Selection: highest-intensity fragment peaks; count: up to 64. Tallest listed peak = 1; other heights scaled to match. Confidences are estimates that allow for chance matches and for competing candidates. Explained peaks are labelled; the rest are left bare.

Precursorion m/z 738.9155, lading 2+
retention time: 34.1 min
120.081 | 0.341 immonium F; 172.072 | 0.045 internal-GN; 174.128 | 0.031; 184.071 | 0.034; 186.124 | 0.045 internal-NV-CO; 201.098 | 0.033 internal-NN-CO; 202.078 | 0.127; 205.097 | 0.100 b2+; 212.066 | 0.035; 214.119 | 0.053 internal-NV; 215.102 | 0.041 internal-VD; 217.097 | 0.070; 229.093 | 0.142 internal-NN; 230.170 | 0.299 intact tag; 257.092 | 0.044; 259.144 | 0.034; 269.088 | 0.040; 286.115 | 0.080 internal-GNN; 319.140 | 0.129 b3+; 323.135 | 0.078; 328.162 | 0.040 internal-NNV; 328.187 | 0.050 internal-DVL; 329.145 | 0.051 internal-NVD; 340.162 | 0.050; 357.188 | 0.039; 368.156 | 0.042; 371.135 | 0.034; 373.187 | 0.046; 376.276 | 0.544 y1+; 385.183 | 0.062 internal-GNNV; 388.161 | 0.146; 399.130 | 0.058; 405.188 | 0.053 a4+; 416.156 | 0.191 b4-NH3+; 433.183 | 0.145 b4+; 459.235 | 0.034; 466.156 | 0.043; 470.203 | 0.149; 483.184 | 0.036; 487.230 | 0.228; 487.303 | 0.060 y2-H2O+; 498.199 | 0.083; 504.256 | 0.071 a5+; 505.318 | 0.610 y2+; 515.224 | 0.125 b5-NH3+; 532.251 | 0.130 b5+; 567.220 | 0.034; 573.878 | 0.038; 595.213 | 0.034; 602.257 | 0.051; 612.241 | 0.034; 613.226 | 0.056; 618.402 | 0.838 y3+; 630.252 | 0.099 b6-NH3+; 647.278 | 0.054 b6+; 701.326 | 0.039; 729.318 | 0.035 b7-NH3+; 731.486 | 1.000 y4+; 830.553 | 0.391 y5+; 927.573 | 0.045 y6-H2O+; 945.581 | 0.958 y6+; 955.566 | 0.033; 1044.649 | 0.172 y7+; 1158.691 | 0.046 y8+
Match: FGNNVDVLLEK[TMT6plex] [99%]
Modified residues: a TMT 6/10/11-plex tag on K11 | Chemical formula: C64[13C]4H110N15[15N]O20 | Calculated monoisotopic mass: 1475.8187 Da | Precursor mass error: -1.5 ppm | Cleavages seen: 9 of 10 | Stretches of unproven order: F1-G2

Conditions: In terms of species, the sample is from Chryseobacterium sp. P567. The proteins had been digested by trypsin. Fragmentation by HCD; spectra measured on Orbitrap Exploris 480.